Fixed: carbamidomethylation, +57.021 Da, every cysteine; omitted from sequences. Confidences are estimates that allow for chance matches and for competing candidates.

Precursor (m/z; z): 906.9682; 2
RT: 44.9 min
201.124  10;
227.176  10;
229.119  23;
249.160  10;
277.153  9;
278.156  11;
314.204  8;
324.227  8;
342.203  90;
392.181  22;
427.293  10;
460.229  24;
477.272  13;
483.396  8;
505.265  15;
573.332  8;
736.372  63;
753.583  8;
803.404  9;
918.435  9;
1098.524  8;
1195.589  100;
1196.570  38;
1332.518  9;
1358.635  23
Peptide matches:
* LDLLYPSFQPFVDMK - 0.99
Elemental formula: C87H129N17O23S
Matched intensity: 70%
Precursor neutral mass: 1811.922 Da
Peak assignments:
ion	m/z
a2	201.124
int. LL	227.176
b2	229.119
int. LY-CO	249.160
int. LY	277.153
y2	278.156
a3	314.204
b3	342.203
int. DLLY	505.265
y6	736.372
y9	1098.524
y10	1195.589
y11	1358.635

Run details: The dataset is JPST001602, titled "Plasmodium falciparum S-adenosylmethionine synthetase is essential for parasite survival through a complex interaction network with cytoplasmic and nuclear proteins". Recorded for this sample: organism: Plasmodium falciparum; strain: NF54; extract: streptavidin pull-down of biotinylated proteins; method: nanoLC-MS/MS Orbitrap Exploris 480 DDA positive mode. Digested with trypsin. The fragmentation method was HCD.